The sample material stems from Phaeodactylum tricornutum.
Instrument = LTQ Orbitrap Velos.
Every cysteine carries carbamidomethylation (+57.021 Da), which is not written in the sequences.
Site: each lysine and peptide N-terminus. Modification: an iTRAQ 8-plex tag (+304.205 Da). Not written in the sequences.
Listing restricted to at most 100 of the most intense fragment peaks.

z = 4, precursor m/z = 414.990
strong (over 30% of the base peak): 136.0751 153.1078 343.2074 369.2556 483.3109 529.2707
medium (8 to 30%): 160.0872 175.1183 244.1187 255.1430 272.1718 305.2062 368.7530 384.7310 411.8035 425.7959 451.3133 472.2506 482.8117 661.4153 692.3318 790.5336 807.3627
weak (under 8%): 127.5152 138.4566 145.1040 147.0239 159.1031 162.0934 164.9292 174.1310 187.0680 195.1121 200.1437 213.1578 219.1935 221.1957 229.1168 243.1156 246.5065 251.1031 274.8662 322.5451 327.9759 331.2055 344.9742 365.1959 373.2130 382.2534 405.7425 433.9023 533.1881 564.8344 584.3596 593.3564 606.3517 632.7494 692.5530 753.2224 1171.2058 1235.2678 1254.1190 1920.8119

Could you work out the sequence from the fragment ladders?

The precursor, m/z 414.990 with charge state 4+, has neutral mass 1655.931 Da.

y ions: C-terminus first, starting mass water plus a proton (19.018):
y1 175.1183: +156.1005 = R
y2 272.1718: +97.0535 = P
y3 343.2074: +71.0356 = A
y4 472.2506: +129.0432 = E
y5 529.2707: +57.0201 = G
y6 692.3318: +163.0611 = Y
y7 807.3627: +115.0309 = D
From: last y ion; to: whole peptide (MH+); difference: 849.58 = a gap that could be K(+304.21) + L/I, after taking off the terminal +304.21

That gives (849.58 Da)DYGEAPR; these steps do not settle the rest.

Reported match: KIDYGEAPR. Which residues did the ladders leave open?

Gap 849.58 -> [+304.2054]-K[+304.2054]I (849.590)
Peptide mass: 1655.946 Da (calculated).

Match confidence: very strong, 99%
Peak assignments: 483.3109 is b3^2+ | 369.2556 is b1^2+ | 136.0751 is immonium Y | 529.2707 is y5 | 343.2074 is y3 | 425.7959 is b2^2+ | 692.3318 is y6 | 472.2506 is y4 | 807.3627 is y7 | 175.1183 is y1 | 305.2062 is whole tag | 272.1718 is y2 | 255.1430 is y2-NH3 | 584.3596 is b5-H2O^2+ | 593.3564 is b5^2+ | 229.1168 is internal ID | 187.0680 is internal GE | 564.8344 is b4^2+